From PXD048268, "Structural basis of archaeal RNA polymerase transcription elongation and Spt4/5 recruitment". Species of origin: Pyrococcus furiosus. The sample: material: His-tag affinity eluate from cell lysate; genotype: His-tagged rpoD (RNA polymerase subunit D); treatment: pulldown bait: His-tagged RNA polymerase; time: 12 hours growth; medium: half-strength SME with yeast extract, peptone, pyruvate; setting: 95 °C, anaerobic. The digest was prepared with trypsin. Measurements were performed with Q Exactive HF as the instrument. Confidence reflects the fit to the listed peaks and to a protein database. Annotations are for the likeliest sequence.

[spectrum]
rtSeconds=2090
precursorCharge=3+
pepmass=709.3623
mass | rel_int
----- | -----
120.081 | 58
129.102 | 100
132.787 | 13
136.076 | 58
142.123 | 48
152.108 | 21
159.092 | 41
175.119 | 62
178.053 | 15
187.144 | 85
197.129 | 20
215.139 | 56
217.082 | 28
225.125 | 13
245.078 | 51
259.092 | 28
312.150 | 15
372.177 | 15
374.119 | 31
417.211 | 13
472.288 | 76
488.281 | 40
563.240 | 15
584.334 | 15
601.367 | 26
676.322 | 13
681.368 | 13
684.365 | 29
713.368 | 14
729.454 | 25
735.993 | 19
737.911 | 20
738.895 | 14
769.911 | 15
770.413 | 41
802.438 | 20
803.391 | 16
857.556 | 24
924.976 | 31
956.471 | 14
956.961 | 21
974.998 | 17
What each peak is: {"175.119": "y1", "488.281": "y4", "601.367": "y5", "729.454": "y6", "857.556": "y7", "584.334": "y9(2+)", "713.368": "y11(2+)", "769.911": "y12(2+)", "956.471": "y15(2+)", "215.139": "b2", "737.911": "y12-CH4SO(2+)", "197.129": "b2-H2O", "312.150": "b3-H2O", "187.144": "a2", "372.177": "int. EEI", "374.119": "int. DEE", "136.076": "Imm-Y"}
Possible sequences: {"LTDEEIEEYM[+15.9949]KKIELAR": "secure, 99%"}
Elemental formula: C92H152N22O33S; Calculated monoisotopic mass: 2125.0613 Da; Share of listed intensity explained: 41%; Observed mass: 2125.065 Da